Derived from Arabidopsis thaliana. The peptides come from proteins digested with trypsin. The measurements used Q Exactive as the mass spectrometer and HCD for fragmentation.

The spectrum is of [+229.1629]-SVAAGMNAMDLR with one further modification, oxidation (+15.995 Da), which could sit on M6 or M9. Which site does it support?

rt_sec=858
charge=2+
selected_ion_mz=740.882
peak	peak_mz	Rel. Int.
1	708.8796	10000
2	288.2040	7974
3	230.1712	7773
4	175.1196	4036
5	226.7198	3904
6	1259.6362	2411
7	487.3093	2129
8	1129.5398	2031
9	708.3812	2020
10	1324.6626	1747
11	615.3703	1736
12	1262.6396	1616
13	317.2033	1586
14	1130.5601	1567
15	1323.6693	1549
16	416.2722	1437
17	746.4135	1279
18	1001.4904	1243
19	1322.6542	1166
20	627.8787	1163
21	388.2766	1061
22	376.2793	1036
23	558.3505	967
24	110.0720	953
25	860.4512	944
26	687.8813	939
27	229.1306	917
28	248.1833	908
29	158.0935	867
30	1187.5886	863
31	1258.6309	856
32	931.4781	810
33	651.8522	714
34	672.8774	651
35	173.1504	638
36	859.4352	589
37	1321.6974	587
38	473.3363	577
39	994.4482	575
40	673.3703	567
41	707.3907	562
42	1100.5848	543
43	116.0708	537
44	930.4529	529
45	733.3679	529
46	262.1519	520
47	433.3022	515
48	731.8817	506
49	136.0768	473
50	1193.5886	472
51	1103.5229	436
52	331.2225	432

Modified at M9: [+229.1629]-SVAAGMNAM[+15.9949]DLR. The site that agrees with b6 at 746.4135 and b7 at 860.4512 is M9 and not M6.

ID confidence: 98%
Labelled peaks: [(158.0935, "y1-NH3"), (175.1196, "y1"), (230.1712, "tag ion"), (288.2040, "y2"), (317.2033, "b1"), (388.2766, "a2"), (416.2722, "b2"), (487.3093, "b3"), (558.3505, "b4"), (615.3703, "b5"), (708.8796, "precursor-CH4SO^2+"), (746.4135, "b6"), (860.4512, "b7"), (930.4529, "y9-CH4SO"), (994.4482, "y9"), (1001.4904, "y10-CH4SO"), (1129.5398, "b10-CH4SO"), (1130.5601, "b10-CH4SO 13C")]